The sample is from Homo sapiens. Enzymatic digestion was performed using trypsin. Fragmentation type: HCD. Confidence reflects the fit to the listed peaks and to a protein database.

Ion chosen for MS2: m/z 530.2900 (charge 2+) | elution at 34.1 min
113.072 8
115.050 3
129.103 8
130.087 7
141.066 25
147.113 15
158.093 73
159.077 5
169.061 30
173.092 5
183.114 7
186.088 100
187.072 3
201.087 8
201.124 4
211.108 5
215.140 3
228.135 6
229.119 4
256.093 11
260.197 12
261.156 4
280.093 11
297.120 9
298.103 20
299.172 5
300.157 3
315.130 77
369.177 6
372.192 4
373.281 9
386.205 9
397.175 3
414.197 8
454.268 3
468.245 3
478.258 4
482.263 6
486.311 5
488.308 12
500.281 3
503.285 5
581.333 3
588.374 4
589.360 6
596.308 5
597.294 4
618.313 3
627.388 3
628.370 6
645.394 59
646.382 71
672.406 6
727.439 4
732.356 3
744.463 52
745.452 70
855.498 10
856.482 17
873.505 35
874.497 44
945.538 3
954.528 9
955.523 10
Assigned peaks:
ion	m/z
y1	147.113
y2	260.197
y3	373.281
y4	488.308
y5	589.360
y6	646.382
y7	745.452
y8	874.497
y9	945.538
b2	186.088
b3	315.130
b4	414.197
y1-H2O	129.103
y1-NH3	130.087
y6-H2O	628.370
y7-H2O	727.439
y8-H2O	856.482
b2-NH3	169.061
b3-H2O	297.120
b3-NH3	298.103
b4-NH3	397.175
a2	158.093
a4	386.205
internal GT-H2O	141.066
internal GT	159.077
internal AE-CO	173.092
internal AE	201.087
internal EV-CO	201.124
internal EV-H2O	211.108
internal EV	229.119
internal AEV	300.157
Candidate: NAEVGTN(+0.98)LIK
Confidence in the match: 99%
Modifications: deamidation on N7 | Monoisotopic mass: 1058.5608 Da | Explained intensity: 69% | Bond coverage: 9 of 9 | Protein: Beta,beta-carotene 15,15'-dioxygenase (BCO1, Q9HAY6) | Location: 368-377 | Stretches of unproven order: none